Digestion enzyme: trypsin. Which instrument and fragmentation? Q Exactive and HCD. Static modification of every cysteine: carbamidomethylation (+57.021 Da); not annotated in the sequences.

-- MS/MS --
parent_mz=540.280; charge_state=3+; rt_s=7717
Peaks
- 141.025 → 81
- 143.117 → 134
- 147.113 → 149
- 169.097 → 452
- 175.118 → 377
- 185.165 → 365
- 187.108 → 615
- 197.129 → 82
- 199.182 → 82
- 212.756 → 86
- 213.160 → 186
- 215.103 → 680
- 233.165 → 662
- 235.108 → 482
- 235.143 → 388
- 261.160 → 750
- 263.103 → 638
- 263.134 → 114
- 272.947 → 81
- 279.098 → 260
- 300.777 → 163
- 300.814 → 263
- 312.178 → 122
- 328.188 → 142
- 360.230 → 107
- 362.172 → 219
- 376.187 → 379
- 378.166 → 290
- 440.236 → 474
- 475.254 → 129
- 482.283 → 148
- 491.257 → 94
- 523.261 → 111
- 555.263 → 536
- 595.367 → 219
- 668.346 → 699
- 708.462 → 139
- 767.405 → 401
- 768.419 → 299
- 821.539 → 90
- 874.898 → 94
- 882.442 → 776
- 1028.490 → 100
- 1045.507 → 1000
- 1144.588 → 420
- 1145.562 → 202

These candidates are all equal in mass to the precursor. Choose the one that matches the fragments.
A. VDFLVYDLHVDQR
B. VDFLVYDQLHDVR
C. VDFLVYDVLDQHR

Choice C, VDFLVYDVLDQHR. Matching b and y ions: 9 for A, 9 for B and 11 for C.

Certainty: 99%
Assigned peaks: 175.118 [y1]; 185.165 [int LV-CO]; 187.108 [a2]; 213.160 [int LV]; 215.103 [b2]; 233.165 [int FL-CO]; 235.108 [int DF-CO]; 261.160 [int FL]; 263.103 [int DF]; 279.098 [int YD]; 312.178 [y2]; 328.188 [int DVL]; 360.230 [int FLV]; 362.172 [b3]; 376.187 [int DFL]; 378.166 [int VYD]; 440.236 [y3]; 475.254 [b4]; 523.261 [y8++]; 555.263 [y4]; 668.346 [y5]; 882.442 [y7]; 1045.507 [y8]